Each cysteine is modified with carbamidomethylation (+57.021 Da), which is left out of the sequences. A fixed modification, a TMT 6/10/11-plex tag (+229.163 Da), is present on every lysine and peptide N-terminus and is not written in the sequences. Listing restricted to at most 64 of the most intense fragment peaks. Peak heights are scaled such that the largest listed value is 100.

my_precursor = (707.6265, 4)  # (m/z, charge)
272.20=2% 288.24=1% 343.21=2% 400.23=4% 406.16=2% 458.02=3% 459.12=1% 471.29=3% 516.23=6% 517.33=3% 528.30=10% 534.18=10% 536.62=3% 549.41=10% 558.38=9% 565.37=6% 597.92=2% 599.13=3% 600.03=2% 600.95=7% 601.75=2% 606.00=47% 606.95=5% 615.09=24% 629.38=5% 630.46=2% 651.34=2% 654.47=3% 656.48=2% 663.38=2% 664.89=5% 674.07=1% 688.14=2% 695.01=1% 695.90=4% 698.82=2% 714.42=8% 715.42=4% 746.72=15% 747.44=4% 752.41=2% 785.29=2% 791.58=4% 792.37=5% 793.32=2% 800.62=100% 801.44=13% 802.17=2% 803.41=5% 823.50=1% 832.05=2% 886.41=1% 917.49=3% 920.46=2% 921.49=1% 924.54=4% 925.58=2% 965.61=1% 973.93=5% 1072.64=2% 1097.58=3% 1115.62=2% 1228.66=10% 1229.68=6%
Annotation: y16^2 800.62, y12^2 606.00, b9^2 615.09, b9 1228.66, y7 714.42, b9 13C 1229.68, y7 13C 715.42, y4 400.23, y5 471.29
Interpretation: SLEEILNSIPPPPPPAMTNEAGAPR (prob. 99%)
Mods: only the fixed ones
Formula: C122[13C]4H204N31[15N]O39S
Theoretical neutral mass: 2826.4789 Da
Backbone bonds with an ion: 5 of 24
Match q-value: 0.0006
Source protein: Structural maintenance of chromosomes protein 4 (SMC4, Q9NTJ3)
Location: 57-81
Protein's organism: Homo sapiens
Precursor neutral mass: 2826.477 Da

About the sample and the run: Sample source (organism): Homo sapiens. Recorded for this sample: fraction: 18. For digestion, trypsin was used. Acquisition: CID on Orbitrap Fusion Lumos. Fragment m/z values are accurate only to about 0.5.